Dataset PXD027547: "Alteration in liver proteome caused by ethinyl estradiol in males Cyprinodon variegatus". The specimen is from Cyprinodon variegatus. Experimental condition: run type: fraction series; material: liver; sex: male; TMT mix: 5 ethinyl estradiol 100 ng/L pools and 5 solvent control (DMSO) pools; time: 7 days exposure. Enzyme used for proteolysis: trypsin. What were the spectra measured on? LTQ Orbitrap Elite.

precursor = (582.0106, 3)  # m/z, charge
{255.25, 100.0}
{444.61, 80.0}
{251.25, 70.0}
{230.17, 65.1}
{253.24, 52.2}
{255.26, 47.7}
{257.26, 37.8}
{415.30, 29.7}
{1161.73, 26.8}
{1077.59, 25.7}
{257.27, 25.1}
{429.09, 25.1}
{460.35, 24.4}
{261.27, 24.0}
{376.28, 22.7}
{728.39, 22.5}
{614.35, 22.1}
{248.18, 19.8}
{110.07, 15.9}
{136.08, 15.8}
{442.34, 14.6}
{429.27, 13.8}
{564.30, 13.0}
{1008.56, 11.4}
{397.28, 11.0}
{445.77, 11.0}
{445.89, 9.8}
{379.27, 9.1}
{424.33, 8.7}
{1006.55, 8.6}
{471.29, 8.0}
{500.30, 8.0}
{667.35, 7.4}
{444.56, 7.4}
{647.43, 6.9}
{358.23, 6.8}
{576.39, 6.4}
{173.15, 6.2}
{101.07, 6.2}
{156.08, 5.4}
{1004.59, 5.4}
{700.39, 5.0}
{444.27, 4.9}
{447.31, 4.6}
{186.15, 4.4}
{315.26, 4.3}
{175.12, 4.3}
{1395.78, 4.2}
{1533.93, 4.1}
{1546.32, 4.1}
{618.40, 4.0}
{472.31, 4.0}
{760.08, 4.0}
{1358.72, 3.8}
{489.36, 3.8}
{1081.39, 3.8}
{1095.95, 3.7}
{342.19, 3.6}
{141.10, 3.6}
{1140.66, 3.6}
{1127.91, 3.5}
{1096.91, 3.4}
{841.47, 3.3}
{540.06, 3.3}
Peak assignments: y(1) = 376.28, y(2) = 489.36, y(3) = 576.39, y(4) = 647.43, b(1) = 358.23, b(2) = 429.27, b(3) = 500.30, b(4) = 614.35, b(5) = 728.39, b(6) = 841.47, a(3) = 472.31, a(5) = 700.39, imm(Q) = 101.07, intact tag = 230.17
Rank 1: [+229.1629]-QAANNLQQASLK[+229.1629] [90%]
Molecular formula: C69[13C]8H132N20[15N]2O23
Error: +3.1 ppm
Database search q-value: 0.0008
Observed mass: 1743.010 Da
Stretches of unproven order: none